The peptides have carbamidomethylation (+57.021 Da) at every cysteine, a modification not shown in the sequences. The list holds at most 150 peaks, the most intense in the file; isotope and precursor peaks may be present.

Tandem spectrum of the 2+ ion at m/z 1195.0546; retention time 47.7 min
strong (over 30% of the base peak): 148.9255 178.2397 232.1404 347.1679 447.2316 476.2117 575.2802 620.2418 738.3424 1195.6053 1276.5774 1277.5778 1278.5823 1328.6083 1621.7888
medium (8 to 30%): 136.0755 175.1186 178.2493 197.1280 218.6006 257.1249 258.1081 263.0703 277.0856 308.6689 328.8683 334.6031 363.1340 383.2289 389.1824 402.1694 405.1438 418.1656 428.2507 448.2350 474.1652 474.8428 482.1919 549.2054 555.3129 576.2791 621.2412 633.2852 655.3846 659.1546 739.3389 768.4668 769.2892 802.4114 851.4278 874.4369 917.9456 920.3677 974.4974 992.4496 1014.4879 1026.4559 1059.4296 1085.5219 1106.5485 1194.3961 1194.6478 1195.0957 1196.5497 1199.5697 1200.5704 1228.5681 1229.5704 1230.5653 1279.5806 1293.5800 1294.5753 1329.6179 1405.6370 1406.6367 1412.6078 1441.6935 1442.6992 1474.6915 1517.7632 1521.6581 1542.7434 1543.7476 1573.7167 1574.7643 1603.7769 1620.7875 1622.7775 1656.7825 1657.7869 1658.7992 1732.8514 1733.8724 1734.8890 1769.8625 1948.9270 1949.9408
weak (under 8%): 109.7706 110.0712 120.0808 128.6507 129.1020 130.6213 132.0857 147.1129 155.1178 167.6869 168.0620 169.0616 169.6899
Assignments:
immonium Y 136.0755
y1+ 175.1186
y2+ 232.1404
b3+ 258.1081
y3+ 347.1679
internal M[+15.9949]SQ 363.1340
b4+ 405.1438
b5-H2O+ 474.1652
y4+ 476.2117
y5+ 575.2802
y5+ iso1 576.2791
b6+ 620.2418
b6+ iso1 621.2412
y6+ 738.3424
y6+ iso1 739.3389
y7+ 851.4278
y8+ 1014.4879
y9+ 1085.5219
y10+ 1199.5697
y10+ iso1 1200.5704
y11+ 1328.6083
y11+ iso1 1329.6179
y12+ 1441.6935
y12+ iso1 1442.6992
b14-NH3+ 1521.6581
y13+ 1542.7434
y13+ iso1 1543.7476
y14+ 1656.7825
y14+ iso1 1657.7869
y14+ iso2 1658.7992
y15+ 1769.8625
Sequences that fit: {"GAEM[+15.9949]SQLNTIENAYLYVEN[+0.9840]GR": "99%"}
Error: +1.8 ppm; Organism: Prevotella intermedia; Neutral mass: 2388.095 Da

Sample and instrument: Origin (species): Prevotella intermedia ATCC 25611 = DSM 20706. Recorded for this sample: strain: ATCC 25611. The proteins were cleaved with trypsin. Recorded with HCD fragmentation (instrument: Orbitrap Fusion Lumos).